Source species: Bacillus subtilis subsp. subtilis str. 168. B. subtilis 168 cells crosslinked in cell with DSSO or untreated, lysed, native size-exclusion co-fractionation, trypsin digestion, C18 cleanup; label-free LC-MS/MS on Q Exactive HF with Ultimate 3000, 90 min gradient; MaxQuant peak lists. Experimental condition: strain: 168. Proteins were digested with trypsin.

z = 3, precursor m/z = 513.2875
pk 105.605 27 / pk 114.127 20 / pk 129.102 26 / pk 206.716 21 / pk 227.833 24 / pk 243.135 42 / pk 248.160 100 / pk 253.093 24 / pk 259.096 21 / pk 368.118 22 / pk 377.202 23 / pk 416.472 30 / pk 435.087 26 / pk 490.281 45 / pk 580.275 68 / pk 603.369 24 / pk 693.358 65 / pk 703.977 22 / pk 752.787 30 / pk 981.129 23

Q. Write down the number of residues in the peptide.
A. The peptide is 13 residues long.

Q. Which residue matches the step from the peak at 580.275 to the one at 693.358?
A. The interval measures 113.083 and matches leucine or isoleucine (L/I), residue mass 113.084.

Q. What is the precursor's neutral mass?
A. Mass (neutral) 1536.841 Da, computed as (m/z − 1.00728) × 3.

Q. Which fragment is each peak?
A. y2 +TK = 248.16 | y3 +E = 377.20 | y4 +L = 490.28 | y5 +I = 603.37 | b5 = 580.28 | b6 +I = 693.36 | y1-H2O = 129.10 | internal-IE = 243.14 | internal-DH = 253.09 | internal-DHD = 368.12

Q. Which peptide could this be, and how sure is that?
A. LVDHDIIEILETK
P(correct): 99%

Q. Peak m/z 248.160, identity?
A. m/z 248.160 = y2; the last 2 residues (TK), charge 1+.

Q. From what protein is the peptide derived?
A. ATP-dependent 6-phosphofructokinase (pfkA, O34529), residues 291 to 303.